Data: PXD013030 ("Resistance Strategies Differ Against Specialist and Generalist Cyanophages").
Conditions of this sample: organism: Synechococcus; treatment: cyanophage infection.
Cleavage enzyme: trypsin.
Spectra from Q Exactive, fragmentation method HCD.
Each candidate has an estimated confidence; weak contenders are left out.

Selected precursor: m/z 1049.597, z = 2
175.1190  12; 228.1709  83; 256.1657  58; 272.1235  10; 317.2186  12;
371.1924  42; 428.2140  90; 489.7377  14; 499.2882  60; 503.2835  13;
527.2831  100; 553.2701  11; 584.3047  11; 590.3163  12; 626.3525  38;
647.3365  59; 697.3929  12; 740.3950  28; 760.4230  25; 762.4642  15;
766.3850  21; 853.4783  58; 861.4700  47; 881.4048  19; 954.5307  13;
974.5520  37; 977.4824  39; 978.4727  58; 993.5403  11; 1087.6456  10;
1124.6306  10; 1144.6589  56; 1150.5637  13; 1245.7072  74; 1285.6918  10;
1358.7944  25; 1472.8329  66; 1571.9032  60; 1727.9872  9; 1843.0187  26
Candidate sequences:
* [Carbamidomethyl]-VVDGVVNLTGLLTLGSGEGLK | 75%
Interpreted peaks: 228.1709 a2, 256.1657 b2, 272.1235 int VDG, 317.2186 y3, 371.1924 b3, 428.2140 b4, 499.2882 a5, 503.2835 y5, 527.2831 b5, 590.3163 y6, 626.3525 b6, 647.3365 y7, 740.3950 b7, 760.4230 y8, 853.4783 b8, 861.4700 y9, 954.5307 b9, 974.5520 y10, 993.5403 b10-H2O, 1087.6456 y11, 1124.6306 b11, 1144.6589 y12, 1245.7072 y13, 1358.7944 y14, 1472.8329 y15, 1571.9032 y16, 1727.9872 y18, 1843.0187 y19